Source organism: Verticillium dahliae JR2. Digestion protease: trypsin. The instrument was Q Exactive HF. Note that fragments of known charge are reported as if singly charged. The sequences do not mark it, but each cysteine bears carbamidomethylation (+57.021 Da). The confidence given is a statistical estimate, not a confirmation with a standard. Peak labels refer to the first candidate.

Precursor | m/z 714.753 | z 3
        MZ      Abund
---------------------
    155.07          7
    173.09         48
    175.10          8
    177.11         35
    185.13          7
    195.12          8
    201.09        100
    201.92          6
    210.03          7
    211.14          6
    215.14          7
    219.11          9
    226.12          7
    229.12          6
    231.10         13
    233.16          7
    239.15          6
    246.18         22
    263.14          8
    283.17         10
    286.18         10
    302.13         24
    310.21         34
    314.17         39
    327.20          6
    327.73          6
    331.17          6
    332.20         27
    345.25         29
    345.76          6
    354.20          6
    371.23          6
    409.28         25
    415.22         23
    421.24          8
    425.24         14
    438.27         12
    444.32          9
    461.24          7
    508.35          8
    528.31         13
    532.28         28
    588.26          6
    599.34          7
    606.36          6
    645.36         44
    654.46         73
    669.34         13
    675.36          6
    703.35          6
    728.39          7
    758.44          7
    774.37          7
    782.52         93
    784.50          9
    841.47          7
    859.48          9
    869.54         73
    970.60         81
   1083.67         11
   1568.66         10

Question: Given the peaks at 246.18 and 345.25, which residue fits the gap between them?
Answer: That is a gap of 99.07, so it matches valine (V) (residue mass 99.07).

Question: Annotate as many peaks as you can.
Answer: b2 201.09, y8 782.52, y10 970.60, y9 869.54, y6 654.46, a2 173.09, b6 645.36, b3 314.17, int PLV 310.21, y3 345.25, b5 532.28, int IFA 332.20, int PLVV 409.28, int TEA 302.13, int ITEA 415.22, y2 246.18, int TE 231.10, y11 1083.67, a3 286.18, int FA 219.11, b8 859.48, y4 444.32, b4 461.24, int AL 185.13, b8-H2O 841.47, int GAP 226.12, int IT 215.14, b7 758.44, int PL 211.14, y6 2+ 327.73

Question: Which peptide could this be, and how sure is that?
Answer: AEIFALITEAITSGAPLVVVK
Posterior probability: 0.99
Also possible: n/a

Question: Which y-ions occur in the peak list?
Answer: y2, y3, y4, y6, y8, y9, y10 and y11.

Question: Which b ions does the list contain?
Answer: b2, b3, b4, b5, b6, b7 and b8.

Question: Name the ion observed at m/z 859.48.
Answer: The m/z 859.48 peak is b8, meaning the first 8 residues (AEIFALIT), charge 1+.

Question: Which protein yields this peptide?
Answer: Uncharacterized protein (BJF96_g890, A0A2J8CY53), residues 149 to 169.